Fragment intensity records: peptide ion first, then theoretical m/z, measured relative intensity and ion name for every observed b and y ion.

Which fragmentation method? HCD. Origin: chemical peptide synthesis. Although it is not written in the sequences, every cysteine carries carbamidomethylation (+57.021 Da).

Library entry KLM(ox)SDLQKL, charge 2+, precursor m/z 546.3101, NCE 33
132.1019 61 y1
242.1863 151 b2
260.1969 999 y2
296.1440 30 b5++
388.2554 91 y3
389.2217 121 b3
476.2537 61 b4
480.7628 61 b8++
501.3395 121 y4
591.2807 696 b5
616.3665 30 y5
703.3985 151 y6
704.3647 787 b6
832.4233 817 b7
850.4339 303 y7
960.5182 61 b8
963.5179 182 y8

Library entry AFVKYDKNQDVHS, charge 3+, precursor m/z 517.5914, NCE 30
106.0499 928 y1
219.1128 904 b2
243.1088 476 y2
318.1812 131 b3
342.1772 380 y3
350.1565 59 y6++
414.2039 107 y7++
457.2041 143 y4
471.7174 107 y8++
483.7558 71 b8++
547.7851 71 b9++
553.2491 464 y9++
585.2627 143 y5
605.2986 380 b10++
617.2966 833 y10++
654.8328 155 b11++
666.8307 999 y11++
699.3057 202 y6
740.3650 166 y12++
827.4006 71 y7
852.4614 48 b7
942.4276 48 y8
1105.4908 143 y9

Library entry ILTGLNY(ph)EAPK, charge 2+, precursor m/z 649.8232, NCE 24
147.1128 10 y1
227.1754 410 b2
244.1656 130 y2
315.2027 50 y3
328.2231 140 b3
385.2445 60 b4
444.2453 30 y4
457.7046 30 y7++
486.2153 20 y8++
498.3286 40 b5
536.7392 999 y9++
593.2812 240 y10++
687.2750 70 y5
801.3179 270 y6
855.4012 10 b7
914.4019 100 y7
971.4234 370 y8
984.4438 20 b8
1055.4810 60 b9
1072.4711 869 y9
1185.5552 40 y10

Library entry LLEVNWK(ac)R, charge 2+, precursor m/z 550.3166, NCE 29
175.1190 70 y1
227.1754 400 b2
345.2245 90 y2
356.2180 160 b3
493.7745 20 y7++
531.3038 130 y3
645.3467 400 y4
744.4152 420 y5
873.4577 999 y6
986.5418 150 y7

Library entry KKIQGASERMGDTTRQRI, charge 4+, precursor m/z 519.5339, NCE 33
129.1022 299 b2++
257.1972 51 b2
370.2813 31 b3
387.7327 278 y6++
411.8875 21 y10+++
416.2616 10 y3
526.5986 113 y14+++
539.2771 21 y9++
569.2848 566 y15+++
606.9795 999 y16+++
617.3277 10 y10++
649.6778 598 y17+++
651.3351 82 b12++
789.3943 31 y14++
853.4236 41 y15++

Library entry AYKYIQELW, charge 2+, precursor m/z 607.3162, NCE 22
205.0972 999 y1
235.1077 60 b2
318.1812 200 y2
363.2027 50 b3
384.2080 20 b6++
447.2238 60 y3
448.7292 220 b7++
505.2713 80 b8++
526.2660 60 b4
575.2824 110 y4
639.3501 150 b5
688.3665 10 y5
767.4086 90 b6
851.4298 30 y6
896.4512 320 b7
979.5247 90 y7
1009.5353 539 b8

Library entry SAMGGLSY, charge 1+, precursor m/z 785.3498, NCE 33
159.0764 120 b2
182.0812 180 y1
269.1132 999 y2
290.1169 110 b3
347.1384 100 b4
382.1973 80 y3
404.1598 470 b5
439.2187 30 y4
496.2402 70 y5
517.2439 280 b6
604.2759 100 b7
627.2807 110 y6

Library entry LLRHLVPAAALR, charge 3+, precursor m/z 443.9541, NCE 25
175.1190 20 y1
260.6714 20 b4++
299.6872 999 y6++
317.2134 320 b5++
349.2214 10 y7++
359.2401 20 y3
366.7476 310 b6++
383.2765 10 b3
415.2740 10 b7++
430.2773 130 y4
501.3144 140 y5
520.3354 110 b4
598.3671 729 y6
633.4195 190 b5
697.4355 10 y7
732.4879 320 b6

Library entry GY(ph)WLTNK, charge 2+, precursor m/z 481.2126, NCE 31
147.1128 879 y1
261.1557 450 y2
301.0584 999 b2
362.2034 989 y3
475.2875 689 y4
487.1377 679 b3
661.3668 410 y5